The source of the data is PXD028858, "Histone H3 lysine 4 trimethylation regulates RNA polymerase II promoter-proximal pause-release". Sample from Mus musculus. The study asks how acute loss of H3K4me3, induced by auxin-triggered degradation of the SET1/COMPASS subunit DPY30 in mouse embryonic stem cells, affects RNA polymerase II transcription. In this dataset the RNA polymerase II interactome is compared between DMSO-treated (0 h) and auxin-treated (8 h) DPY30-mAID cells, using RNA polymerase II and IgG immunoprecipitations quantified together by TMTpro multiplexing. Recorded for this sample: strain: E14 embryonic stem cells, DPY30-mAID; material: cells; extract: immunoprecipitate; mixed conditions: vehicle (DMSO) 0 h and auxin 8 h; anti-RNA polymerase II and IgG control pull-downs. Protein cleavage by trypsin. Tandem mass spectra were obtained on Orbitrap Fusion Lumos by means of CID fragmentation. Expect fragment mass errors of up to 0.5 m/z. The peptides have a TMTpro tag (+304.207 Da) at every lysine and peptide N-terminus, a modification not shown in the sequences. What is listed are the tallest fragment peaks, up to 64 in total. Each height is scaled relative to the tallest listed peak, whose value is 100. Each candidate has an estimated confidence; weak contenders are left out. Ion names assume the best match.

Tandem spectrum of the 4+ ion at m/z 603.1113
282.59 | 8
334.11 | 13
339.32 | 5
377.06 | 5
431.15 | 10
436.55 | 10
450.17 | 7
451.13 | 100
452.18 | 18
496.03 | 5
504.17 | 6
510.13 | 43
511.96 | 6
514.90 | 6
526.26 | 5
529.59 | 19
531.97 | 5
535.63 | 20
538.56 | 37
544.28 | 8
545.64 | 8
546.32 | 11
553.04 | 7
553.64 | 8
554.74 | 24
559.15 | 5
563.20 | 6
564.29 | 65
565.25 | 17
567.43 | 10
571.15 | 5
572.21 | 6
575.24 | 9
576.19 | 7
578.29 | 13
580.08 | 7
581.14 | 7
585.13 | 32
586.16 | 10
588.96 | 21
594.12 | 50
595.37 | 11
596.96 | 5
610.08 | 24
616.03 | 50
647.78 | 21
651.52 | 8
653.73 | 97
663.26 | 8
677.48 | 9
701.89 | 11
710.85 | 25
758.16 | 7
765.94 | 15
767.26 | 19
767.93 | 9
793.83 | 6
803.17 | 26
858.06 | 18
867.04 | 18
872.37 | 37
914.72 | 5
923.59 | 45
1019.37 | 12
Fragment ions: 451.13 y1, 564.29 y2, 677.48 y3, 339.32 y3^2, 651.52 y9^2, 765.94 y11^2, 663.26 b4, 554.74 b8^2, 710.85 b11^2, 803.17 b13^2, 867.04 b14^2, 923.59 b15^2, 595.37 b9-H2O^2, 858.06 b14-H2O^2, 701.89 y10^2 or b11-H2O^2, 452.18 y1 iso1, 565.25 y2 iso1
Candidates: {"TGLSSEQTVNVLAQILK": "99%"}
Calculated monoisotopic mass: 2408.4136 Da | Mass error: +1.0 ppm | Explained intensity: 37% | Backbone bonds with an ion: 8 of 16 | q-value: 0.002 | Protein: General transcription factor IIF subunit 1 (Gtf2f1, Q3THK3) | Position in protein: 473-489 | Organism: Mus musculus